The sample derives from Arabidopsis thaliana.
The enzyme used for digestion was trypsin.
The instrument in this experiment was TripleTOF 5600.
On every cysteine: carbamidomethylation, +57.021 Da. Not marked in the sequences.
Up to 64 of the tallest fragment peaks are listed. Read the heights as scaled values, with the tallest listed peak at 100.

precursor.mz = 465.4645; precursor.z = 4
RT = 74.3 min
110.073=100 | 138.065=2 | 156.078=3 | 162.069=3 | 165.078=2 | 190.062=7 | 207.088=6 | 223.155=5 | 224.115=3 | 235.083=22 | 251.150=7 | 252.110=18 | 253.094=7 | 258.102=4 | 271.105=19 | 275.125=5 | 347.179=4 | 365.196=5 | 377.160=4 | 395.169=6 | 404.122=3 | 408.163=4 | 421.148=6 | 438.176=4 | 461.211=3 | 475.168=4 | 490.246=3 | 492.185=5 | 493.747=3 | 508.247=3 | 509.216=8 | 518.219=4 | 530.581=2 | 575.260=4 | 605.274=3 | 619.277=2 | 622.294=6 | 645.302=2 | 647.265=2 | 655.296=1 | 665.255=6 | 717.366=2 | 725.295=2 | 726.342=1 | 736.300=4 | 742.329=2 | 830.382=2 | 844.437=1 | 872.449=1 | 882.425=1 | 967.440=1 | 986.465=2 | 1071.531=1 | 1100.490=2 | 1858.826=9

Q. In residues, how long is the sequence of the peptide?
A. A total of 16 residues.

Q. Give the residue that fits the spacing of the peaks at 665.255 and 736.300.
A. Delta = 71.045; match: alanine (A) (residue mass 71.037).

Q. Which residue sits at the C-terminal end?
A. D = aspartate.

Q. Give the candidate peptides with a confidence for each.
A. NHEGALHLNHAEQHHD (99%)

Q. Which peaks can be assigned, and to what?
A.
H immonium	110.073
LH-28 internal	223.155
a2	224.115
b2-17	235.083
LH internal	251.150
b2	252.110
y2-18	253.094
y2	271.105
HH internal	275.125
HLN internal	365.196
EQH-18 internal	377.160
EQH internal	395.169
y3	408.163
b4-17	421.148
b4	438.176
prec-17^4	461.211
b5-17	492.185
b9^2	493.747
b5	509.216
y4-18	518.219
b6-17	605.274
y10^2	619.277
b6	622.294
y5-18	647.265
y5	665.255
b13^2	726.342
y6	736.300
b7-17	742.329
b8	872.449
b9	986.465
y9	1100.490
prec	1858.826